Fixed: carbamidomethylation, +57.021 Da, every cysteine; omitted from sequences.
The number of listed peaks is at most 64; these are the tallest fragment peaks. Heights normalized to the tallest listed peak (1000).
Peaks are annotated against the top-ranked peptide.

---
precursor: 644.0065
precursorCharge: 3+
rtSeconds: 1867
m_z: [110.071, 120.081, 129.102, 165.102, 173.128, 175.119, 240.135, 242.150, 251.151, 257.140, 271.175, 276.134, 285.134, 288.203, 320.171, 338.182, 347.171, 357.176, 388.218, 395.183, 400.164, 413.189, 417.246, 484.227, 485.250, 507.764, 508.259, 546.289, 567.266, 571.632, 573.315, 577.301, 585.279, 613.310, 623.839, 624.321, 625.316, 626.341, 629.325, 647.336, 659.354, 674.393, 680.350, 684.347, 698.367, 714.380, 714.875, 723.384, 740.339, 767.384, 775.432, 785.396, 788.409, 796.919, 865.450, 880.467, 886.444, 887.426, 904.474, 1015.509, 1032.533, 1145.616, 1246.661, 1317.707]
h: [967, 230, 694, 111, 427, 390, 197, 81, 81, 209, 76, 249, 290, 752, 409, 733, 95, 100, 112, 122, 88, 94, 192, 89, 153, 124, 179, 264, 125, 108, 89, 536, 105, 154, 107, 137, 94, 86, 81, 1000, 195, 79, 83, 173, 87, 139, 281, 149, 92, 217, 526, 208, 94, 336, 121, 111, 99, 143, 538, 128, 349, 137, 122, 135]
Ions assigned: y1 +R (175.12), y2 +I (288.20), y3 +E (417.25), y4 +E (546.29), y5 +T (647.34), y6 +K (775.43), y6++ (388.22), y7 +E (904.47), y8 +Q (1032.53), y9 +L (1145.62), y9++ (573.32), y10 +T (1246.66), y10++ (623.84), y11 +A (1317.71), y11++ (659.35), y12++ +Q (723.38), y13++ +F (796.92), y14++ +H (865.45), y14+++ (577.30), b3 +SLH (338.18), b4 +F (485.25), b5 +Q (613.31), b6 +A (684.35), b7 +T (785.40), y2-NH3 (271.18), y5-H2O (629.33), y8-NH3 (1015.51), y8-H2O++ (507.76), y8-NH3++ (508.26), y12-H2O++ (714.38), y12-NH3++ (714.88), y13-NH3++ (788.41), b3-H2O (320.17), b7-H2O (767.38), b8-H2O (880.47), a2 (173.13), internal-LQ (242.15), internal-LH (251.15), internal-HF-CO (257.14), internal-FQ (276.13), internal-HF (285.13), internal-FQA (347.17), internal-HFQA (484.23), Imm-H (110.07), Imm-F (120.08)
Best match: SLHFQATLQEKTEEIR
Confidence: near certain, 99%
Runners-up: none close
Formula: C84H136N24O28 | Monoisotopic mass: 1928.9956 Da | Error: +1.1 ppm | Share of listed intensity explained: 82% | Bond coverage: 14 of 15 | Order not fixed by the main ion series: S1-L2

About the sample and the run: Recorded for this sample: run type: standard. Fragmentation was done with HCD. The sample consists of synthetic peptides.